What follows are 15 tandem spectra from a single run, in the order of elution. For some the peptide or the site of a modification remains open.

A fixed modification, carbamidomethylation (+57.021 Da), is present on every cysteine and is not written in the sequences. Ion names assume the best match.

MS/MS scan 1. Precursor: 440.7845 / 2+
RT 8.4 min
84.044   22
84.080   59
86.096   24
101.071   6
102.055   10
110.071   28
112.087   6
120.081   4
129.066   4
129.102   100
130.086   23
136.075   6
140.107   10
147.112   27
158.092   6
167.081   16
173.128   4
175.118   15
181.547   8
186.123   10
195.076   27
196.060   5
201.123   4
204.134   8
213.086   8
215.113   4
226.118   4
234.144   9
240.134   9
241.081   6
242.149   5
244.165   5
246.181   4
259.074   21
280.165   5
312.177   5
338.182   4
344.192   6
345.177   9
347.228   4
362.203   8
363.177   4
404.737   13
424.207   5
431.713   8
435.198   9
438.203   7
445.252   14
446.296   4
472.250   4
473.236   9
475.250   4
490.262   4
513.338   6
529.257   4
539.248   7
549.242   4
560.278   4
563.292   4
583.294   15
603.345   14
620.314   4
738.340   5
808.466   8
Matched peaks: 129.102 y_1-H2O, 84.080 imm(K-NH3), 147.112 y_1, 86.096 imm(L/I), 130.086 y_1-NH3, 84.044 a_1, 186.123 y_2-H2O, 240.134 b_2, 204.134 y_2, 513.338 y_5, 101.071 imm(Q)
Assignment: [Gln->pyro-Glu]-QKKPLVGK, probability 0.55

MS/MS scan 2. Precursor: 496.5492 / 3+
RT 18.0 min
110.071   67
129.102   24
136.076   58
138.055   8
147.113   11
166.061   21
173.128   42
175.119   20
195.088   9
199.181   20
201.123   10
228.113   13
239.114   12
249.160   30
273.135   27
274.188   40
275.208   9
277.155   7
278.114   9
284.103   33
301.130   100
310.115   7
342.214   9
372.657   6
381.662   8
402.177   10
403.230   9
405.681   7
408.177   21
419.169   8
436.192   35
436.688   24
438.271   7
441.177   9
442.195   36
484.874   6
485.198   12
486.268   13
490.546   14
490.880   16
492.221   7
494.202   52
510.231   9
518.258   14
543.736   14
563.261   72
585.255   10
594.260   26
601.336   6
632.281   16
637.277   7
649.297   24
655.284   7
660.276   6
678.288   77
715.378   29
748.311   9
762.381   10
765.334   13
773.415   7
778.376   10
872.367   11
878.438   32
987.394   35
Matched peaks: -
Assignment: unassigned

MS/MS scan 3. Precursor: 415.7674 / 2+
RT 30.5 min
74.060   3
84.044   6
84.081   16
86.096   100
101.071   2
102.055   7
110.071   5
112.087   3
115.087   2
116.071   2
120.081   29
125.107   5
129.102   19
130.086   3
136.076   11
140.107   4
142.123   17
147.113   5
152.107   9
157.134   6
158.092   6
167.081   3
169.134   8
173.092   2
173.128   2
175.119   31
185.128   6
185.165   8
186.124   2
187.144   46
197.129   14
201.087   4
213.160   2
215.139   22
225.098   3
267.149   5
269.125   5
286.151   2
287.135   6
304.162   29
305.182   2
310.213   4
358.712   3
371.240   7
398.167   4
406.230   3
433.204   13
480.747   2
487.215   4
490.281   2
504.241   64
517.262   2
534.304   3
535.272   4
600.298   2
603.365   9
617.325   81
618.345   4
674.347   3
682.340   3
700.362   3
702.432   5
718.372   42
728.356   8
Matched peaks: 86.096 imm(L/I), 175.119 y_1, 84.081 imm(K-NH3), 603.365 y_5, 158.092 y_1-NH3, 702.432 y_6, 112.087 imm(R-NH3), 490.281 y_4
Assignment: KVLAIMR, probability 0.70

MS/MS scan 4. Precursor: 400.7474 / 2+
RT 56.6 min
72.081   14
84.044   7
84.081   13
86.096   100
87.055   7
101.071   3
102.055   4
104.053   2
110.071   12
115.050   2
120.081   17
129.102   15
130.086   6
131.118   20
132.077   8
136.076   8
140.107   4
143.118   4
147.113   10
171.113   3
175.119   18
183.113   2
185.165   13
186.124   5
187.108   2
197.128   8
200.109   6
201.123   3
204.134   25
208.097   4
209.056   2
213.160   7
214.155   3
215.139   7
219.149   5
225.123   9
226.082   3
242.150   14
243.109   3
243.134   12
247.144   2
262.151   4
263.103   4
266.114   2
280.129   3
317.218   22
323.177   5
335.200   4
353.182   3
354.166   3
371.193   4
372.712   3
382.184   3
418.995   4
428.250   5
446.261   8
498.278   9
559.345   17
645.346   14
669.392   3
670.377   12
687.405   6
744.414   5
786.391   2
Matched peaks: 86.096 imm(L/I), 204.134 y_2, 317.218 y_3, 559.345 y_5, 129.102 y_1-H2O, 242.150 b_2, 84.081 imm(K-NH3), 243.134 IE internal, 670.377 y_6-NH3, 147.113 y_1, 225.123 b_2-NH3, 446.261 y_4, 215.139 IE-CO internal, 84.044 imm(E-H2O), 687.405 y_6, 130.086 y_1-NH3, 186.124 y_2-H2O, 428.250 y_4-H2O, 371.193 QIE internal, 102.055 imm(E), 143.118 LG-CO internal, 335.200 y_6-H2O^2, 214.155 a_2, 353.182 QIE-H2O internal, 669.392 y_6-H2O, 171.113 LG internal, 101.071 imm(Q), 187.108 y_2-NH3
Assignment: LQIELGK, probability 0.50 or LQIEIGK, probability 0.50

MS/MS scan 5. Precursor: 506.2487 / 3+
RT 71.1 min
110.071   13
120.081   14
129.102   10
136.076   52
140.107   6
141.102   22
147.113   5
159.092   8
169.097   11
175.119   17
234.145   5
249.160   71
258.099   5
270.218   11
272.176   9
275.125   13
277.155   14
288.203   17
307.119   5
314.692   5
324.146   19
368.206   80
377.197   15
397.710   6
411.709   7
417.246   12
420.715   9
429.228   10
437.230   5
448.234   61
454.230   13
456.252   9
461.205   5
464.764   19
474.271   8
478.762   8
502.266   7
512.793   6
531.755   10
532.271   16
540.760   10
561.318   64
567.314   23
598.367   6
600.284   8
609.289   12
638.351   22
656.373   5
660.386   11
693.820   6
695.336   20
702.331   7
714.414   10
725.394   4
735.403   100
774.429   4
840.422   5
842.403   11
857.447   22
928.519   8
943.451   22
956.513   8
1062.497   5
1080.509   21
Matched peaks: -
Assignment: no reliable match
Seems to contain ions of: KREELSNVLAAMR [z=3] - 175.119 y_1, 377.197 y_3, 448.234 y_4, 561.318 y_5, 656.373 b_5, 660.386 y_6, 774.429 y_7, 857.447 b_7, 956.513 b_8

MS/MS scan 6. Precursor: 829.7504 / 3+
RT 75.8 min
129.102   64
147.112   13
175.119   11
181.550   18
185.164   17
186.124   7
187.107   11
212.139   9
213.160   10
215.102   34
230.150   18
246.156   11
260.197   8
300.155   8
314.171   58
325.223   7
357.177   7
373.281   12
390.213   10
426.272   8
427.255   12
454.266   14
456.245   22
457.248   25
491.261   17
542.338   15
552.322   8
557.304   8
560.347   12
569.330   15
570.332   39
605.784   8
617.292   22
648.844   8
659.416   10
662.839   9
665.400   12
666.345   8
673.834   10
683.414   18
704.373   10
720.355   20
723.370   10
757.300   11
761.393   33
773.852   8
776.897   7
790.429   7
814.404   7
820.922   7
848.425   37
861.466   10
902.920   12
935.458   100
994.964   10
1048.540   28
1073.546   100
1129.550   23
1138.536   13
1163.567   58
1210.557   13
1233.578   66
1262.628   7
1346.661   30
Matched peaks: -
Assignment: no peptide assigned
Seems to contain ions of: DVVICPDASLEDAKK [z=2] - 147.112 y_1, 215.102 b_2, 314.171 b_3, 427.255 b_4, 790.429 y_7, 861.466 y_8, 1073.546 y_10, 1233.578 y_11, 1346.661 y_12

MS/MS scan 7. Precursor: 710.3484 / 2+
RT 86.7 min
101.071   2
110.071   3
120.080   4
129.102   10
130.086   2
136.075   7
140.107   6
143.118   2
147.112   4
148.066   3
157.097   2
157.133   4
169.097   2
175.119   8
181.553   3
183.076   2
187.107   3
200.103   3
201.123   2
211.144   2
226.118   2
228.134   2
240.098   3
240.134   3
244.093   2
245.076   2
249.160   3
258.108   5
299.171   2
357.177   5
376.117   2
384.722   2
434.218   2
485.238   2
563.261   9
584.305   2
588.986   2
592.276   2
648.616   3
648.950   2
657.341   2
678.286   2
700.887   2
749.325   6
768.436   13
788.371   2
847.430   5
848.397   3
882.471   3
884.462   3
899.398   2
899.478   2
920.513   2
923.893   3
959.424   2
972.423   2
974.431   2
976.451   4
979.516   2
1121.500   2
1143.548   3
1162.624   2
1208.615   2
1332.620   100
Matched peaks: 768.436 y_7, 175.119 y_1, 136.075 imm(Y), 749.325 b_6, 249.160 a_2, 1143.548 y_10, 101.071 imm(Q), 899.478 y_8, 384.722 y_7^2
Assignment: LYDEMPPSALQR, probability 0.45

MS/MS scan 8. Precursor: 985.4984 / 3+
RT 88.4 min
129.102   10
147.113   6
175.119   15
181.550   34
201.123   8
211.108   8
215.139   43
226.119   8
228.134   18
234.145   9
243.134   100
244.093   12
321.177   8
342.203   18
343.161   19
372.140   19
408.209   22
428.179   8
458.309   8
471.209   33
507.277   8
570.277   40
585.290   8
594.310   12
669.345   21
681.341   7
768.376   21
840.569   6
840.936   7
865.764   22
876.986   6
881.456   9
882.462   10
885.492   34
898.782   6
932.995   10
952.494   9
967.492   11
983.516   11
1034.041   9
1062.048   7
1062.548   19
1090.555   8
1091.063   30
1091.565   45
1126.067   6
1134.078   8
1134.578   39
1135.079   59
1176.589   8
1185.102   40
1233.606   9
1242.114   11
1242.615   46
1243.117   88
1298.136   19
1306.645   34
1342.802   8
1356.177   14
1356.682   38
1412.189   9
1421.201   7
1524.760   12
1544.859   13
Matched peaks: -
Assignment: unknown
Seems to contain ions of: IEVQDTSGGTTALRPSASTQALSSSVSSSK [z=3] - 147.113 y_1, 234.145 y_2, 243.134 b_2, 321.177 y_3, 342.203 b_3, 408.209 y_4, 507.277 y_5, 585.290 b_5, 594.310 y_6, 681.341 y_7, 768.376 y_8, 881.456 y_9, 952.494 y_10

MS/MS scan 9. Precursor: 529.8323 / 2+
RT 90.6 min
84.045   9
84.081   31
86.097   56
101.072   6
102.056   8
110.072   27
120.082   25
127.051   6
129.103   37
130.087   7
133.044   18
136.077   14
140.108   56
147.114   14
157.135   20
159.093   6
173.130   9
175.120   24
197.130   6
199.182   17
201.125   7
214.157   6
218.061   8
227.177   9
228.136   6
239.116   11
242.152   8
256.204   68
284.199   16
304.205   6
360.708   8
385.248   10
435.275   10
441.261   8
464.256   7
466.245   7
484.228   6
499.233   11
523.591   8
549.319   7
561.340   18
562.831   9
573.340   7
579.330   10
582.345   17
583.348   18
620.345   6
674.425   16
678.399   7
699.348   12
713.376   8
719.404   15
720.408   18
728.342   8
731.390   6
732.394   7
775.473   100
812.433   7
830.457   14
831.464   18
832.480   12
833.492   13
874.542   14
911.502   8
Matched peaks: 775.473 y_7, 256.204 a_3, 86.097 imm(L/I), 129.103 y_1-H2O, 84.081 imm(K-NH3), 157.135 a_2, 561.340 y_5, 674.425 y_6, 284.199 b_3, 147.114 y_1, 874.542 y_8, 385.248 b_4, 130.087 y_1-NH3, 201.125 y_2-NH3
Assignment: IAVTLNKTAK, probability 0.90
Bond coverage: 5 of 9
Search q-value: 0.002

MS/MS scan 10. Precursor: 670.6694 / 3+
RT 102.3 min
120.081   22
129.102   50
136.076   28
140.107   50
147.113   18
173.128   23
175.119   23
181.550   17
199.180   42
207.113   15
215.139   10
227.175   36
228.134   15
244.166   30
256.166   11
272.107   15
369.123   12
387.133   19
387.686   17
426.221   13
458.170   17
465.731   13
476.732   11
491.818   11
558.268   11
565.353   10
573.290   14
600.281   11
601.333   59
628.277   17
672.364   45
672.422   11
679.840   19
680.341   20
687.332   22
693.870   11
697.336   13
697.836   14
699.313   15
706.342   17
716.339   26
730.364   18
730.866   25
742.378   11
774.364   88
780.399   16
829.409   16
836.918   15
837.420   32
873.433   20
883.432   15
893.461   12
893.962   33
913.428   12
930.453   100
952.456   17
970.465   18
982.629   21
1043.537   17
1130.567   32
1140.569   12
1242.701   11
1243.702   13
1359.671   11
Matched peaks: -
Assignment: no reliable match

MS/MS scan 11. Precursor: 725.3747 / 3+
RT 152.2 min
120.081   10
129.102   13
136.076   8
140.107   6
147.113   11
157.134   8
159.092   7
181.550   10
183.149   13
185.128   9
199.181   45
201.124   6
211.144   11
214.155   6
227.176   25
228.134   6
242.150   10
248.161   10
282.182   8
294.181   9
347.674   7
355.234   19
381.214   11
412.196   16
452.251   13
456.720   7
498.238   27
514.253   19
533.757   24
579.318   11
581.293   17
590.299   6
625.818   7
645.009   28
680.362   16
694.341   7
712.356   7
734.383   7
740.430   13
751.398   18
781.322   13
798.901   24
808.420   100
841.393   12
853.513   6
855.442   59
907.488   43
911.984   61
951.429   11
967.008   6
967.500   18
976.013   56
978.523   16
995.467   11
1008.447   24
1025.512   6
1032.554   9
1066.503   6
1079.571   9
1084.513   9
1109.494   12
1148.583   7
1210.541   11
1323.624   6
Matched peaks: -
Assignment: none found
Seems to contain ions of: LAPITSDPTEATAVGAVEASFK [z=3] - 147.113 y_1, 185.128 b_2, 282.182 b_3, 294.181 y_2, 381.214 y_3, 452.251 y_4, 581.293 y_5, 680.362 y_6, 751.398 y_7, 808.420 y_8, 907.488 y_9, 978.523 y_10, 1025.512 b_10, 1079.571 y_11

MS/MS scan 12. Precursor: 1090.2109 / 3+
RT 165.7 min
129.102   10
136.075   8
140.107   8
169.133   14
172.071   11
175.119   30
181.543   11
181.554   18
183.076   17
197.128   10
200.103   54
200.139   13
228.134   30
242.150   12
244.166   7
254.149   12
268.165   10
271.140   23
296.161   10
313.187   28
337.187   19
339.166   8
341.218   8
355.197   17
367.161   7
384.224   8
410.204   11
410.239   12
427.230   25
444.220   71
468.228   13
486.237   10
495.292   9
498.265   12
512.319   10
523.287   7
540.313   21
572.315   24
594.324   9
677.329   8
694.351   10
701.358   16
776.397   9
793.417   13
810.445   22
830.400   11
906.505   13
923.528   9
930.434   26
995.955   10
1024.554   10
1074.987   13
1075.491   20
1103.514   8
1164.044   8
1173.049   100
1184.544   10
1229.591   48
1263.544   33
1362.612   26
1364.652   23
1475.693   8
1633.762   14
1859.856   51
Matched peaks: -
Assignment: unidentified

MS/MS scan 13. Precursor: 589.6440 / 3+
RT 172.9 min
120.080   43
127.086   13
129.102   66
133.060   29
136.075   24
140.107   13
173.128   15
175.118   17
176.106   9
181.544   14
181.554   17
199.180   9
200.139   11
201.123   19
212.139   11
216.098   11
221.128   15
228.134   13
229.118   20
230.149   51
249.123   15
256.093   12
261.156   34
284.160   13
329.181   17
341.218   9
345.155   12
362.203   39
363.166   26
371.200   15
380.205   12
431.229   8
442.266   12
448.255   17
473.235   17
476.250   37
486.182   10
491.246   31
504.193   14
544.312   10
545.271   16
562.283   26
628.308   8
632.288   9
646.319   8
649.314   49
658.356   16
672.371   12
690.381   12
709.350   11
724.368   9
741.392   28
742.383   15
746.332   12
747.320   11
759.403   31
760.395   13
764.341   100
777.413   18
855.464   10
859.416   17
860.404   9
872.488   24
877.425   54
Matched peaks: 764.341 y_7, 877.425 y_8, 230.149 TK internal, 649.314 y_6, 120.080 imm(F), 362.203 y_3, 476.250 b_4, 261.156 y_2, 759.403 b_7-H2O, 491.246 y_4, 133.060 y_1, 562.283 y_5, 363.166 b_3, 872.488 b_8-H2O, 229.118 LD internal, 201.123 SI internal, 777.413 b_7, 448.255 a_4, 473.235 y_4-H2O, 859.416 y_8-H2O, 329.181 TNL internal, 173.128 SI-CO internal, 221.128 a_2, 249.123 b_2, 228.134 NL internal, 746.332 y_7-H2O, 345.155 b_3-H2O, 690.381 b_6, 672.371 b_6-H2O, 442.266 TNLL internal, 200.139 NL-CO internal, 747.320 y_7-NH3, 216.098 TN internal, 212.139 TK-H2O internal, 860.404 y_8-NH3, 341.218 NLL internal, 632.288 y_6-NH3
Assignment: FTNLLTSILDSAETKN, probability 0.99
Bond coverage: 13 of 15
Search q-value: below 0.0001

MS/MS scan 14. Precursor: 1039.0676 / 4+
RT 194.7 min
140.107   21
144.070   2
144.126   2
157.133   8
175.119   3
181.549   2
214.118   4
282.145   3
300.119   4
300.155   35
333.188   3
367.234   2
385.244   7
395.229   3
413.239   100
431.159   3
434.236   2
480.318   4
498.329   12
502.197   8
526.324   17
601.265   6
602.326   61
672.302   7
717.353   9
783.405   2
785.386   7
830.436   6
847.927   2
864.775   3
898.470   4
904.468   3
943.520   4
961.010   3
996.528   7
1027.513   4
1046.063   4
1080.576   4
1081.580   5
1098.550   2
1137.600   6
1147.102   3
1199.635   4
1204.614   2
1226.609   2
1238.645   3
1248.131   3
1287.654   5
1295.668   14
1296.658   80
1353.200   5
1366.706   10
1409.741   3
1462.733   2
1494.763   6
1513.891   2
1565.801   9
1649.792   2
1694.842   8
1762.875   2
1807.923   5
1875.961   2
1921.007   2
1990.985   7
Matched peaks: -
Assignment: no reliable match

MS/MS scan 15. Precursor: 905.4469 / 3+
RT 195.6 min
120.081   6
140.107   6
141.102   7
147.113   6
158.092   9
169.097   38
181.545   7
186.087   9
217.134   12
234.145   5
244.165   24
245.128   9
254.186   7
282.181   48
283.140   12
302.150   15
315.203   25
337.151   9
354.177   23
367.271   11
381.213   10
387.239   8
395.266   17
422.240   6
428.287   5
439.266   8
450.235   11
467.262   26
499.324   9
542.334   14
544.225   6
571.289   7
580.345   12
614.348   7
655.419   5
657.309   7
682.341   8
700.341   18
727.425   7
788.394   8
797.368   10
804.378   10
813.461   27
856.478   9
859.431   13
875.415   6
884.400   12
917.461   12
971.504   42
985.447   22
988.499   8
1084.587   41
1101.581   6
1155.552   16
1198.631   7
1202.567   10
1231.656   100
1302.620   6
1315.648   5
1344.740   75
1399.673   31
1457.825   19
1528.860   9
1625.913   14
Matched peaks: -
Assignment: none found
Seems to contain ions of: NAPAIIFIDELDAIAPK [z=2] - 147.113 y_1, 186.087 b_2, 244.165 y_2, 283.140 b_3, 315.203 y_3, 354.177 b_4, 428.287 y_4, 467.262 b_5, 499.324 y_5, 580.345 b_6, 614.348 y_6, 856.478 y_8, 971.504 y_9, 1084.587 y_10, 1231.656 y_11, 1344.740 y_12, 1457.825 y_13, 1528.860 y_14, 1625.913 y_15

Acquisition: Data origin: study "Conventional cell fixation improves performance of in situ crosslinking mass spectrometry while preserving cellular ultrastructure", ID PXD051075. Organisms in this study: Escherichia coli and Homo sapiens. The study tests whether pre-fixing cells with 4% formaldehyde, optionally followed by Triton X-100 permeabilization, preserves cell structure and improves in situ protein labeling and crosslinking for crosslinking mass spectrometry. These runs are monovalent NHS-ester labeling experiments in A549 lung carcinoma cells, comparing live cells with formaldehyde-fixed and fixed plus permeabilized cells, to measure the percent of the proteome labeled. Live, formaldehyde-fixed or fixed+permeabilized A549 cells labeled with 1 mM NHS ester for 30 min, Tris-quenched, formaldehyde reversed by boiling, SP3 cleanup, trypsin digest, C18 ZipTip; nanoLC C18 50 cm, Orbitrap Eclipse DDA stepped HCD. Digested with trypsin. Instrument = Orbitrap Eclipse; fragmentation = HCD.